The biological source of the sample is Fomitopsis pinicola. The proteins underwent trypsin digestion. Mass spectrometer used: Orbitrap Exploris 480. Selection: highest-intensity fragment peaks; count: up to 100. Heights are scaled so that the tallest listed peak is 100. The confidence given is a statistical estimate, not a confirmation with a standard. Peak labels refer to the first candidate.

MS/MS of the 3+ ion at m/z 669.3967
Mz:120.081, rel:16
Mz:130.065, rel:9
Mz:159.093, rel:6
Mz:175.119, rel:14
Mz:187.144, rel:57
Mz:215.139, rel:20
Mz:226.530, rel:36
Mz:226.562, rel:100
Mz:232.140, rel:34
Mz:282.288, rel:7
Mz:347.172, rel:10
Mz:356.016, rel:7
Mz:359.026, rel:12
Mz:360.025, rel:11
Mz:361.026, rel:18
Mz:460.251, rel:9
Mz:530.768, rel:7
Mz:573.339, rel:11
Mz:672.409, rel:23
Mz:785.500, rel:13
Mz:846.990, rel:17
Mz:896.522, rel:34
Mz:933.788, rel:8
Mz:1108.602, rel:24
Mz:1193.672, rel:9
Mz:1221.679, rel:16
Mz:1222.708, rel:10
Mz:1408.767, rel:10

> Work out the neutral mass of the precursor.
It comes to 2005.168 Da, via (m/z − 1.00728) × 3.

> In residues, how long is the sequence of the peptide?
It contains 20 residues.

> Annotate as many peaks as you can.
{"y1 +R": 175.119, "y2 +G": 232.140, "y3 +D": 347.172, "y4 +L": 460.251, "y5 +L": 573.339, "y6 +V": 672.409, "y7 +L": 785.500, "y17 2+": 846.990, "y18 2+ +V": 896.522, "b2 +TL": 215.139, "b12": 1108.602, "b13 +L": 1221.679, "a2": 187.144}

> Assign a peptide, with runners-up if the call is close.
TLVGARPLADGGLLVLLDGR (confidence 99%)

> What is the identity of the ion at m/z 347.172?
Peak m/z 347.172 -> y3: the last 3 residues (DGR), charge 1+.

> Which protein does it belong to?
Uncharacterized protein (DAEQUDRAFT_606635, A0A165LJ10, Daedalea quercina), residues 628 to 647 (other genes whose proteins hold it: 1).

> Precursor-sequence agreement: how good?
The m/z calculates to 669.3967, so the error is -0.1 ppm.

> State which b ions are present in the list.
b2, b12 and b13.